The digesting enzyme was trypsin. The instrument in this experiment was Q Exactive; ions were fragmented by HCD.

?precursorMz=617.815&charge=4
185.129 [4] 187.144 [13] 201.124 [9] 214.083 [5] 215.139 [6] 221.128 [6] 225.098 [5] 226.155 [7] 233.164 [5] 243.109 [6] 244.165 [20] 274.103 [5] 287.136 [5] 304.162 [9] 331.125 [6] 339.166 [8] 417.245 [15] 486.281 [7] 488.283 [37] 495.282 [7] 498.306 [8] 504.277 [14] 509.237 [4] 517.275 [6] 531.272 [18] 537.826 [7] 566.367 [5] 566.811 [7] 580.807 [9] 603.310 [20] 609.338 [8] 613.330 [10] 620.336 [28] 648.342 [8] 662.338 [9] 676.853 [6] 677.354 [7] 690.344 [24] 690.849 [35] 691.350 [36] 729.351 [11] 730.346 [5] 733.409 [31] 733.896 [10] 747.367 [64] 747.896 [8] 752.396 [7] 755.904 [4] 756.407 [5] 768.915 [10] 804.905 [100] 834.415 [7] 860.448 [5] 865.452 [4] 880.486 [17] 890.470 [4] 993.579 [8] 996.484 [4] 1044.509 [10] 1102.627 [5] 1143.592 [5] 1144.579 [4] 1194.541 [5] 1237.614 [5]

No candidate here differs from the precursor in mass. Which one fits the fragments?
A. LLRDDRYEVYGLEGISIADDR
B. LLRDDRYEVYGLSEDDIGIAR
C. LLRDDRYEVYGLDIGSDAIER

Final answer: C, LLRDDRYEVYGLDIGSDAIER. Ion matches (b and y): 6 for A, 6 for B and 14 for C.

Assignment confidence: 0.99
Peaks accounted for: [(804.905, "b13++"), (747.367, "y7"), (488.283, "y4"), (691.350, "b11++ isotope"), (690.849, "b11++"), (690.344, "y6"), (603.310, "y5"), (531.272, "b8++"), (417.245, "y3"), (729.351, "y7-H2O"), (1044.509, "b8-NH3"), (613.330, "b5"), (662.338, "b10++"), (580.807, "b9++"), (304.162, "y2"), (498.306, "b4"), (331.125, "GSDA internal"), (287.136, "y2-NH3"), (860.448, "y8"), (274.103, "SDA internal"), (185.129, "AI internal")]